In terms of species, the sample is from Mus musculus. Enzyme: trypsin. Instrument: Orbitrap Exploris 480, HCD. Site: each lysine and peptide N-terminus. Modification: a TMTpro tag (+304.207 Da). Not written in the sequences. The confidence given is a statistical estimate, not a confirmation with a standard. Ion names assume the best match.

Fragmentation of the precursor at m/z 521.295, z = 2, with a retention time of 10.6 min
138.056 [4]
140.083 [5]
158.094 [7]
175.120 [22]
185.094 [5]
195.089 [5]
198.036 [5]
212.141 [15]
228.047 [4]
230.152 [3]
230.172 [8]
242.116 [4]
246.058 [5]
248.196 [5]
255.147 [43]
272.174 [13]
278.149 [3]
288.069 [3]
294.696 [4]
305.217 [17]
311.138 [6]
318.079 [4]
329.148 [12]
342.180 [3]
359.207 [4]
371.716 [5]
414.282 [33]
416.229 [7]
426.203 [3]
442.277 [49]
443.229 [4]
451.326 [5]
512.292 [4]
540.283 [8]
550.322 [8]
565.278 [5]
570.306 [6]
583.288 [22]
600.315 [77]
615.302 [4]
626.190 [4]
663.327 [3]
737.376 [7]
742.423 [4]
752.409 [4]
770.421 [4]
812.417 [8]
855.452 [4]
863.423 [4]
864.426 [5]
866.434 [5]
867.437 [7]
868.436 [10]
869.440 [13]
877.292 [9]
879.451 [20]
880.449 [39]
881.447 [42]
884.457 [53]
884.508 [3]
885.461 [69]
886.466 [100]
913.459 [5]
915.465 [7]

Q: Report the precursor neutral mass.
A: The m/z less the proton mass (1.00728), all multiplied by 2, is 1040.575 Da.

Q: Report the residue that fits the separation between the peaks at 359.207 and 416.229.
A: Observed difference: 57.022. Matching residue: glycine (G). Residue mass: 57.021.

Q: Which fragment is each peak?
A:
158.094: y1-NH3
175.120: y1
242.116: internal PSG
255.147: y2-NH3
272.174: y2
305.217: cleaved tag
329.148: internal PSGS
342.180: y3-NH3
359.207: y3
414.282: a1
416.229: y4
426.203: internal PSGSP
442.277: b1
512.292: p-H2O(2+)
583.288: y6-NH3
600.315: y6
742.423: a5
752.409: b5-H2O
770.421: b5

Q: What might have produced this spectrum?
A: HPSGSPR
Conf.: very high

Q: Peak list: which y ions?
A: y1, y2, y3, y4 and y6.

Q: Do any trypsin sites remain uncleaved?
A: Zero.

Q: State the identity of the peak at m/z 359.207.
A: Peak at m/z 359.207, assigned y3: the last 3 residues (SPR), charge 1+.